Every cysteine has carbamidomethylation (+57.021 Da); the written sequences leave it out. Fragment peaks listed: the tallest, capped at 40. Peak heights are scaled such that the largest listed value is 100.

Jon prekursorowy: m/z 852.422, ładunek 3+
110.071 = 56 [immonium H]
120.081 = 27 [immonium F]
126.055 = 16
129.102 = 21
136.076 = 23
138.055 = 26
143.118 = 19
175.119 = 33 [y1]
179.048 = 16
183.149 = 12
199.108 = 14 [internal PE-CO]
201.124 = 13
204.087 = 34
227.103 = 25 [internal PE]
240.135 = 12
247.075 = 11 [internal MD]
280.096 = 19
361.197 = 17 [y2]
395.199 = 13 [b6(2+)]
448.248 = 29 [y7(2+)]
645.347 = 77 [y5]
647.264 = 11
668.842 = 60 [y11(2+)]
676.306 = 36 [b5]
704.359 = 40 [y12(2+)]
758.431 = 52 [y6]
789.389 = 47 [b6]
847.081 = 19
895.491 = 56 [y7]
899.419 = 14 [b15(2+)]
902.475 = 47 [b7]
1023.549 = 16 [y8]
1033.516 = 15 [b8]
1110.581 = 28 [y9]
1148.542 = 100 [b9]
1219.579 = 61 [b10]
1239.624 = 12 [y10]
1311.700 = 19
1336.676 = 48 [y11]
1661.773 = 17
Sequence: RDFQELLMDAPESQHLGQVWR
Conf.: 0.99
Mods: none | Elemental formula: C112H171N33O34S | Intensity explained: 77% | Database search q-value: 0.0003 | Source protein: Retinal-specific phospholipid-transporting ATPase ABCA4 (ABCA4, F1MWM0) | Precursor neutral mass: 2554.244 Da

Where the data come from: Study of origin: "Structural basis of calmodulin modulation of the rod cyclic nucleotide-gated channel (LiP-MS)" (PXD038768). The sample material stems from Bos taurus. Rod outer segments in LiP buffer, calmodulin titration, 5 min proteinase K or water, boiled, deoxycholate, TCEP/iodoacetamide, trypsin/Lys-C, C18 cleanup; Easy-nLC 1200 C18 120 min gradient, Orbitrap Exploris 480, 41-window DIA; pooled DDA for library. Sample conditions: material: rod outer segment membranes. Protease used: trypsin. Fragmentation: HCD; instrument: Orbitrap Exploris 480.